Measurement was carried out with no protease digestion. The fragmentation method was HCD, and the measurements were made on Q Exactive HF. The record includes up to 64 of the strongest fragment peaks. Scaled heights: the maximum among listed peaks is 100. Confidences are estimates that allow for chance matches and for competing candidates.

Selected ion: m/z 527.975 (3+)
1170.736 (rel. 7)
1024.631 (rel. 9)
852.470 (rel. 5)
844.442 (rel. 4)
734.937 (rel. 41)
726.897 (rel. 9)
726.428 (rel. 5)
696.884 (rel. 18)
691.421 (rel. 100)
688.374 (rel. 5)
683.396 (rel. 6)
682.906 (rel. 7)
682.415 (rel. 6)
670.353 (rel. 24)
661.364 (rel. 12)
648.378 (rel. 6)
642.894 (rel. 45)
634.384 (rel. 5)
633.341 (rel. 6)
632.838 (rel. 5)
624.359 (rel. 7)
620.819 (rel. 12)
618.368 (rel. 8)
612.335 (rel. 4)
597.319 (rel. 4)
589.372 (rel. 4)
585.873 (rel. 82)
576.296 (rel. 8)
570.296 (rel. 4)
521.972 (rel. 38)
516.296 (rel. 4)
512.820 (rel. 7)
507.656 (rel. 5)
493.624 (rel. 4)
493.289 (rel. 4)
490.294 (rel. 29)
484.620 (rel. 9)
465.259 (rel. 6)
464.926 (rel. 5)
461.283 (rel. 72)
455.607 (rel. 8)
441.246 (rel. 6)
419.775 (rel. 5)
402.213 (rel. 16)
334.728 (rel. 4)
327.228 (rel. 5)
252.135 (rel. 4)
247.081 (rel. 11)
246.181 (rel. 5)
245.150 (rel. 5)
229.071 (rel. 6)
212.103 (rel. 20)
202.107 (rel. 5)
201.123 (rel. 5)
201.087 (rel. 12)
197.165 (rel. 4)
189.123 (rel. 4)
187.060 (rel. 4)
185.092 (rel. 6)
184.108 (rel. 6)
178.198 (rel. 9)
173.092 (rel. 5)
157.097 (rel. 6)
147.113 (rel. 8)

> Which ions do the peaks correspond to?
{"147.113": "y1", "246.181": "y2", "589.372": "y5", "1170.736": "y10", "585.873": "y10++", "642.894": "y11++", "691.421": "y12++", "461.283": "y12+++", "734.937": "y13++", "490.294": "y13+++", "201.087": "b2", "634.384": "y11-NH3++", "682.415": "y12-H2O++", "682.906": "y12-NH3++", "726.428": "y13-NH3++", "173.092": "a2", "521.972": "precursor-H2O+++", "157.097": "int(SP-CO)", "184.108": "int(PN-CO)", "185.092": "int(SP)", "201.123": "int(SL)", "212.103": "int(PN)"}

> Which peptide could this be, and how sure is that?
[+42.0106]-ASPNPSLRKPVFVK
Reliability: 98%